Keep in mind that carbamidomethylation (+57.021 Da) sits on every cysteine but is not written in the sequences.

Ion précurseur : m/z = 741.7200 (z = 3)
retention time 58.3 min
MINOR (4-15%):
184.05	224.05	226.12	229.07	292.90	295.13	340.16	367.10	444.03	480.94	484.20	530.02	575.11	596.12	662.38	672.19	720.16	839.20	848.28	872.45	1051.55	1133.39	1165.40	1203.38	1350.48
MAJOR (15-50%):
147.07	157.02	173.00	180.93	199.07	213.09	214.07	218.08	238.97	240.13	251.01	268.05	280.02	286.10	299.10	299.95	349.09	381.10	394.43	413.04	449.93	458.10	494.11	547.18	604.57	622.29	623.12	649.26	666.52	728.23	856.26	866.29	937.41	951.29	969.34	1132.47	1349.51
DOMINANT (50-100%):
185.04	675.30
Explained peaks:
147.07,y1
185.04,a2
213.09,b2
218.08,y2
299.95,b3
381.10,y3
494.11,y4
530.02,b11++
622.29,y5
675.30,y12++
866.29,y7
937.41,y8
1051.55,y9
1165.40,y10
1349.51,y12
1350.48,y12 isotope
Best candidate: LVSPTVGGYPSNNAEDKIYAK (high, 99%)
Modifications: none; Molecular formula: C99H155N25O33; Theoretical neutral mass: 2222.1219 Da; Mass error: +7.3 ppm; Share of listed intensity explained: 37%; Bond coverage: 12 of 20; Measured neutral mass: 2222.138 Da

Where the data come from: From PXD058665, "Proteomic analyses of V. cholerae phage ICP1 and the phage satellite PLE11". The study covers Vibrio cholerae O1 biovar El Tor str. N16961 and Vibrio phage ICP1_2006_E. Digestion protease: trypsin. Spectra were recorded on Orbitrap Fusion Lumos using HCD fragmentation. Expect fragment mass errors of up to 0.5 m/z.